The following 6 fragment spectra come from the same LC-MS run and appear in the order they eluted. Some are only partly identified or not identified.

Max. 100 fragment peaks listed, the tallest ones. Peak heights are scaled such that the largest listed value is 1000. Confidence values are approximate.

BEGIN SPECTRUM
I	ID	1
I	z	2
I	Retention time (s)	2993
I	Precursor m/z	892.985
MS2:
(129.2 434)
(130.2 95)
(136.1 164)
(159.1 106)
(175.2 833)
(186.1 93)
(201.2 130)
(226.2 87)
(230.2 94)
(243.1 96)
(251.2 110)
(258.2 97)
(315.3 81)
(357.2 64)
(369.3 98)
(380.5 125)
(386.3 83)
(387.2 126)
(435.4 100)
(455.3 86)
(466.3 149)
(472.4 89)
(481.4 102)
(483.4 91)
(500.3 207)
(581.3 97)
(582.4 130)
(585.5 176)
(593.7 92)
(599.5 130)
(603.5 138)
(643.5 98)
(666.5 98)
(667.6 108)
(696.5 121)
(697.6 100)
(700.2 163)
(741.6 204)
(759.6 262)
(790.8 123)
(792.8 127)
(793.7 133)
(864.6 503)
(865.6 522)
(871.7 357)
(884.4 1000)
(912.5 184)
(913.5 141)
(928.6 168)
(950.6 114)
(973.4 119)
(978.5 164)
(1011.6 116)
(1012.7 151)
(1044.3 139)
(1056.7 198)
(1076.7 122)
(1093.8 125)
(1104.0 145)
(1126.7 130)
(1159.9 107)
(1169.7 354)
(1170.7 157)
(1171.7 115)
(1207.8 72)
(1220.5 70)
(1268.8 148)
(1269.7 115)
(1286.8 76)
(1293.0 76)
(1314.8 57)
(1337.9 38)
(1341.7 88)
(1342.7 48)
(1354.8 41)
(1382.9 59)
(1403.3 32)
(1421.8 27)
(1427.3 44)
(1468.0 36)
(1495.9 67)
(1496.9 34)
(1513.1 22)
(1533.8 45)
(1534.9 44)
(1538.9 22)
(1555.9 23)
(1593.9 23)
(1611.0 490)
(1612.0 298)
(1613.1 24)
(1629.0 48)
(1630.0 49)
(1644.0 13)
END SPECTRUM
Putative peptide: ANSNLVLQADRSLIDR
Est. probability: 0.99
Calculated monoisotopic mass: 1783.9541 Da; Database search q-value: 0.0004; Protein's organism: Homo sapiens; Observed mass: 1783.955 Da; Residues whose order the peaks leave open: A1-N2, L7-D10, S12-L13, I14-D15
Labelled peaks: 175.2 is y1 | 186.1 is b2 | 369.3 is b4-H2O | 386.3 is y3-NH3 | 387.2 is b4 | 472.4 is a5 | 483.4 is b5-NH3 | 500.3 is b5 | 581.3 is b6-H2O | 582.4 is b6-NH3 | 599.5 is b6 | 603.5 is y5 | 643.5 is y11^2 | 700.2 is y12^2 | 741.6 is y6-H2O | 759.6 is y6 | 884.4 is precursor-H2O^2 | 928.6 is y8-NH3 | 1056.7 is y9-NH3 | 1169.7 is y10-NH3 | 1170.7 is y10-NH3 M+1 | 1268.8 is y11-NH3 | 1354.8 is a13 | 1382.9 is b13 | 1468.0 is a14 | 1513.1 is y13 | 1593.9 is b15-NH3 | 1611.0 is b15 | 1612.0 is b15 M+1

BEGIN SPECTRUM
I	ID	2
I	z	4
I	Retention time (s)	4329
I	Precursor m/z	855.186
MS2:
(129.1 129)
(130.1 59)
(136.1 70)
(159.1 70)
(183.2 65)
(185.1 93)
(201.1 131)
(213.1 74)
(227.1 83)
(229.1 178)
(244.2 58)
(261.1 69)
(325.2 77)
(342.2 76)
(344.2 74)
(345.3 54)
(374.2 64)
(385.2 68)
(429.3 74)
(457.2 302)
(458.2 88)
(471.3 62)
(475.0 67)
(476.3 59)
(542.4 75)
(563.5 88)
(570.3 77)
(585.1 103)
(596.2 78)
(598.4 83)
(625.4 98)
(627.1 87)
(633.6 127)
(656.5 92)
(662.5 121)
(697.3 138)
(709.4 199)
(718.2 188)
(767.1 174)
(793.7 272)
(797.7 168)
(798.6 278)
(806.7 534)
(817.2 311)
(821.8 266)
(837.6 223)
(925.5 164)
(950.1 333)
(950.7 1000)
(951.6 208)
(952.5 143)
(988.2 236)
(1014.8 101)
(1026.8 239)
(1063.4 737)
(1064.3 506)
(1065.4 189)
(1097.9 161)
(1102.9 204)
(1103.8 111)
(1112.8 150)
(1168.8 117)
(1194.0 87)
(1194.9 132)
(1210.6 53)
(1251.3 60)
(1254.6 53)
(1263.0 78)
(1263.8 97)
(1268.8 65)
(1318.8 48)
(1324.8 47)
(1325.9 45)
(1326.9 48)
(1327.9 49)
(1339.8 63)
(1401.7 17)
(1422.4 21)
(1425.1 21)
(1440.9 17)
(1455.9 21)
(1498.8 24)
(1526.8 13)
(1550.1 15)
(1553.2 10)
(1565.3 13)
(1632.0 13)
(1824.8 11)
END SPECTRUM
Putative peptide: LDLDIPVQHYVPEFPEKEYEGEKVSVTTR
Est. probability: 0.99
Calculated monoisotopic mass: 3416.7140 Da; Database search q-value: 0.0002; Protein's organism: Homo sapiens; Observed mass: 3416.715 Da; Residues whose order the peaks leave open: L1-D2, P6-V7, P12-E13, P15-E18, Y19-K23, V26-R29
Labelled peaks: 136.1 is imm. Y | 201.1 is a2 | 229.1 is b2 | 342.2 is b3 | 429.3 is a4 | 457.2 is b4 | 458.2 is b4 M+1 | 476.3 is y4 | 542.4 is a5 | 563.5 is y5 | 570.3 is b5 | 585.1 is y15^3 | 633.6 is y16^3 | 662.5 is y6 | 709.4 is y18^3 | 950.1 is y16^2 | 988.2 is y25^3 | 1014.8 is y17^2 or b26^3 | 1063.4 is y18^2 | 1112.8 is y19^2 | 1194.0 is y20^2 | 1263.0 is y21^2 | 1268.8 is y11 | 1326.9 is y22^2

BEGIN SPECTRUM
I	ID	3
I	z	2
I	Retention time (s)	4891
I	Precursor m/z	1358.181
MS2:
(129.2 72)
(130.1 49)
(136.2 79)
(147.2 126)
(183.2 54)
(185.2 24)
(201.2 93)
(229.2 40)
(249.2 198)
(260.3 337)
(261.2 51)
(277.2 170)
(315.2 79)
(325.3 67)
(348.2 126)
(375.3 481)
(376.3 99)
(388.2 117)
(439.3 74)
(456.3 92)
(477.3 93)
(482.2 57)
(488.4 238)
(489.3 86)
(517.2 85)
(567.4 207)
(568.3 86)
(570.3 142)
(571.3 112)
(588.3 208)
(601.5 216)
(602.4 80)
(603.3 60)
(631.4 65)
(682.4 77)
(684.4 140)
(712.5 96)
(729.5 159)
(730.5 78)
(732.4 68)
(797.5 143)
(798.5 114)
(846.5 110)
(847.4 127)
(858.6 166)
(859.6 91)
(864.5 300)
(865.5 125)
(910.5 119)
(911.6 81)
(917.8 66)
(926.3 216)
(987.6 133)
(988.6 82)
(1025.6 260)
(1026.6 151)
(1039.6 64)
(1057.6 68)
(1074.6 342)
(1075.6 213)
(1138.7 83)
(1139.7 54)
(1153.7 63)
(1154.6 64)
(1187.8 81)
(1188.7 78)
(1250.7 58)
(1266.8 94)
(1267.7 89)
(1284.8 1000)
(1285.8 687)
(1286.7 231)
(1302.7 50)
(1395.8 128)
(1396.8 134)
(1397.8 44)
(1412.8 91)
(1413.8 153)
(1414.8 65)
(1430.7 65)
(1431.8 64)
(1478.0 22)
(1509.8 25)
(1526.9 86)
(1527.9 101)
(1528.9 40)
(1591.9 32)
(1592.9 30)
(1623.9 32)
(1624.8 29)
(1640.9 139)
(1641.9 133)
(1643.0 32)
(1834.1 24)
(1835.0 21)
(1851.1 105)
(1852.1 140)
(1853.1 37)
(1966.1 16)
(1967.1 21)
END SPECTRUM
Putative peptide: MDEVYKVILPNFLANGGDGFQM[+15.9949]IK
Est. probability: 0.70
Runners-up: MDEVYKVIPLNFLANGGDGFQM[+15.9949]IK [0.15]
The order of two neighbouring residues is in doubt.
Observed mass: 2714.347 Da
Labelled peaks for the first candidate: 129.2 is y1-H2O | 136.2 is imm. Y | 147.2 is y1 | 229.2 is b2-H2O | 260.3 is y2 | 348.2 is a3 | 517.2 is y4-H2O | 682.4 is y5 | 847.4 is b7-H2O | 926.3 is y17^2 | 1039.6 is y19^2 | 1074.6 is b9-NH3 | 1075.6 is b9-NH3 M+1 | 1153.7 is y11 | 1266.8 is y12 | 1267.7 is y12 M+1 | 1284.8 is b11-H2O | 1285.8 is b11-H2O M+1 | 1302.7 is b11 | 1413.8 is y13 | 1414.8 is y13 M+1 | 1509.8 is y14-H2O | 1527.9 is y14 | 1528.9 is y14 M+1 | 1851.1 is y17 | 1852.1 is y17 M+1

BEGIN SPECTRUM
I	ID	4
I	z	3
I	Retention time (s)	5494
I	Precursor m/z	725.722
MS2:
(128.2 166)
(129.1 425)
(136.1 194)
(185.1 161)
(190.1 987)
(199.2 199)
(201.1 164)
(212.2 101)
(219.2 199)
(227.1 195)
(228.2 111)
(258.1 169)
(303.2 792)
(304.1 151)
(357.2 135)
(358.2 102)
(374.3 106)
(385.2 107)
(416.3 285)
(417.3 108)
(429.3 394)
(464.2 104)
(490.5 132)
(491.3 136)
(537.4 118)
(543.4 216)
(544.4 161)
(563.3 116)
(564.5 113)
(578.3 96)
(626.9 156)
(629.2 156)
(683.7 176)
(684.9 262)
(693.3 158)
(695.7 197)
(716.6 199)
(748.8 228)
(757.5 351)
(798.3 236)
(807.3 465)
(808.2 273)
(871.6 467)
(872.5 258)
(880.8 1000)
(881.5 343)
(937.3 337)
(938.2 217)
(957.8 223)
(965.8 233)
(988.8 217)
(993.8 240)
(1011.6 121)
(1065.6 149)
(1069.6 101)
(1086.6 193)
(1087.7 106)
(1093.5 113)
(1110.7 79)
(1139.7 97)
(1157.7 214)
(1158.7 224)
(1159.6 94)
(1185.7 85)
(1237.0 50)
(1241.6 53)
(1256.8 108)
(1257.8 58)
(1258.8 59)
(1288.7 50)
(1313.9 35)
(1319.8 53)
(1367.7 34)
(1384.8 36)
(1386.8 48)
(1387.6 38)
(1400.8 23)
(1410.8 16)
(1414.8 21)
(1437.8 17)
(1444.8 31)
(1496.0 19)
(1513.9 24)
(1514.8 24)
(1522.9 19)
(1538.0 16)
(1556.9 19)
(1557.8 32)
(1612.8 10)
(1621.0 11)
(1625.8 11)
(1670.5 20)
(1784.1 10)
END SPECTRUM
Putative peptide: [+42.0106]-M[+15.9949]LLFVEQVASKGTGLNPNAK
Est. probability: 0.99
Calculated monoisotopic mass: 2174.1405 Da; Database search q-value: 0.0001; Protein's organism: Homo sapiens; Observed mass: 2174.144 Da; Residues whose order the peaks leave open: S10-K11, G12-L15, P17-K20
Labelled peaks: 129.1 is y1-H2O | 190.1 is b1 | 201.1 is y2-NH3 | 303.2 is b2 | 357.2 is y7^2 or y11-H2O^3 | 416.3 is b3 | 417.3 is b3 M+1 | 429.3 is y4 | 543.4 is y5 | 563.3 is b4 | 629.2 is y13^2 | 693.3 is y14^2 | 757.5 is y15^2 | 807.3 is y16^2 | 871.6 is y9 | 872.5 is y9 M+1 | 880.8 is y17^2 | 937.3 is y18^2 | 993.8 is y19^2 | 1069.6 is y11-NH3 | 1086.6 is y11 | 1087.7 is y11 M+1 | 1139.7 is y12-H2O | 1157.7 is y12 | 1256.8 is y13 | 1257.8 is y13 M+1 | 1367.7 is y14-NH3 | 1384.8 is y14 | 1444.8 is b13-H2O | 1513.9 is y15 | 1514.8 is y15 M+1

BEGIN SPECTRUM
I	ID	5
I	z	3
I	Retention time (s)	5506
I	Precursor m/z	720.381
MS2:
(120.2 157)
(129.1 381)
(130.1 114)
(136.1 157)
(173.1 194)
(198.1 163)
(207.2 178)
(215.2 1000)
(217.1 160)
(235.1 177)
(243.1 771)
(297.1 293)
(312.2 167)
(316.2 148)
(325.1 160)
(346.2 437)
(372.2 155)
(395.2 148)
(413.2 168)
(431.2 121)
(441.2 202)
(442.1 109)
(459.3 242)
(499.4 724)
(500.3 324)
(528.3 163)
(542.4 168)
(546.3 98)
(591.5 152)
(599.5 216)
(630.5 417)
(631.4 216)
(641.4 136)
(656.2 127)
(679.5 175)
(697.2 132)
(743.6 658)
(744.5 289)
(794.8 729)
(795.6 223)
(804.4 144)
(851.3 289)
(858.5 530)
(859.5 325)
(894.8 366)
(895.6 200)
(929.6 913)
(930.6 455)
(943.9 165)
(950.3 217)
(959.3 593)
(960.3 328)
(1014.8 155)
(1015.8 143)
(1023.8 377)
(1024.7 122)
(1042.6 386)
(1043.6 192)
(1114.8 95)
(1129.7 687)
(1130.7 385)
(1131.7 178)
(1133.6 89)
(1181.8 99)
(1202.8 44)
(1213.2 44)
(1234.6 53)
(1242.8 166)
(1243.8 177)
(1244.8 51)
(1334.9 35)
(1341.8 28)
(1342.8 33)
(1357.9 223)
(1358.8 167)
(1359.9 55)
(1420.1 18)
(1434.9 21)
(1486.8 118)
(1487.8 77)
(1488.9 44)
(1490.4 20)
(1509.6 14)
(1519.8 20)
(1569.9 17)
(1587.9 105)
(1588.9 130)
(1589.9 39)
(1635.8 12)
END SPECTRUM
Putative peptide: IEESITEDLSLADLMPRVK
Est. probability: 0.99
Calculated monoisotopic mass: 2158.1191 Da; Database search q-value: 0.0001; Protein's organism: Homo sapiens; Observed mass: 2158.121 Da; Residues whose order the peaks leave open: P16-K19
Labelled peaks: 129.1 is y1-H2O | 215.2 is a2 | 243.1 is b2 | 372.2 is b3 | 431.2 is a4 | 441.2 is b4-H2O | 459.3 is b4 | 499.4 is y4 | 500.3 is y4 M+1 | 630.5 is y5 | 631.4 is y5 M+1 | 679.5 is y12^2 | 743.6 is y6 | 744.5 is y6 M+1 | 794.8 is y14^2 | 851.3 is y15^2 | 858.5 is y7 | 859.5 is y7 M+1 | 894.8 is y16^2 | 929.6 is y8 | 930.6 is y8 M+1 | 959.3 is y17^2 | 1023.8 is y18^2 | 1042.6 is y9 | 1043.6 is y9 M+1 | 1129.7 is y10 | 1130.7 is y10 M+1 | 1242.8 is y11 | 1357.9 is y12 | 1358.8 is y12 M+1 | 1486.8 is y13 | 1487.8 is y13 M+1 | 1569.9 is y14-H2O | 1587.9 is y14

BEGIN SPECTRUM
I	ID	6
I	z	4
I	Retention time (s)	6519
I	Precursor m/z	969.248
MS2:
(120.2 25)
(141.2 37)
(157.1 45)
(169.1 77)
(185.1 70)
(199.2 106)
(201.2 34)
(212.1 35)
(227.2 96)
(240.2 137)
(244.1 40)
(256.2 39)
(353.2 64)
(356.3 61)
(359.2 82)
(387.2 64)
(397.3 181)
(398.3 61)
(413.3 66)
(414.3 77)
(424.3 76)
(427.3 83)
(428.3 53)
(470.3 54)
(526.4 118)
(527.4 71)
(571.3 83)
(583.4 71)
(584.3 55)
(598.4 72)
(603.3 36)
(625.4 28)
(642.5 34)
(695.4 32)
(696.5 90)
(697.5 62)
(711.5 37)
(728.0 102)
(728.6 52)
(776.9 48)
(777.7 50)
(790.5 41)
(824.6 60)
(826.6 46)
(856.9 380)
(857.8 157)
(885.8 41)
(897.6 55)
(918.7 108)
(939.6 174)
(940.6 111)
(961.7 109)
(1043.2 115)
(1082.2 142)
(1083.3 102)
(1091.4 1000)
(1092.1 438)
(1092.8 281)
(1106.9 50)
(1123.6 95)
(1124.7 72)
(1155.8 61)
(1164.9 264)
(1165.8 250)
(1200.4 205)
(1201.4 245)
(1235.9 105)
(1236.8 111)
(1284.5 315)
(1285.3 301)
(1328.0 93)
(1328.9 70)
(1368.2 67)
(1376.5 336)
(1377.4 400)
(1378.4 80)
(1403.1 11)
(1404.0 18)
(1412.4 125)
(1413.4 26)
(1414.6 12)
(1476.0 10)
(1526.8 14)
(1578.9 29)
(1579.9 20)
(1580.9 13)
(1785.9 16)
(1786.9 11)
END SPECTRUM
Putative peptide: ILEAVGLQDIAPSPAAFPNFEDSTLFGREYIDHLK
Est. probability: 0.99
Calculated monoisotopic mass: 3872.9625 Da; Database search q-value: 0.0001; Protein's organism: Homo sapiens; Observed mass: 3872.963 Da; Residues whose order the peaks leave open: I10-A11, P18-D22, S23-Y30, I31-D32, H33-K35
Labelled peaks: 120.2 is imm. F | 199.2 is a2 or y3^2 | 227.2 is b2 | 356.3 is b3 | 397.3 is y3 | 398.3 is y3 M+1 | 427.3 is b4 | 526.4 is b5 | 583.4 is b6 | 625.4 is y5 | 696.5 is b7 | 728.0 is y18^3 | 776.9 is y19^3 | 824.6 is b8 | 939.6 is b9 | 940.6 is b9 M+1 | 1082.2 is b21-H2O^2 or y18-H2O^2 | 1091.4 is y18^2 or b21^2 | 1092.1 is y29-H2O^3 | 1123.6 is b11 | 1124.7 is b11 M+1 | 1155.8 is y19-H2O^2 | 1164.9 is y19^2 | 1200.4 is y20^2 | 1235.9 is y21^2 | 1284.5 is y22^2 | 1328.0 is y23^2 | 1376.5 is y24^2 | 1476.0 is b15 | 1578.9 is y13 | 1579.9 is y13 M+1

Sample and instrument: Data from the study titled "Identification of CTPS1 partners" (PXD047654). Source species: Homo sapiens. Sample conditions: strain: HEK293T; material: cells; extract: GFP-Trap immunoprecipitate, on-bead tryptic digest. Protease used: trypsin. Instrument and fragmentation method: Orbitrap Fusion, HCD. MS2 resolution: low (0.5 m/z tolerance).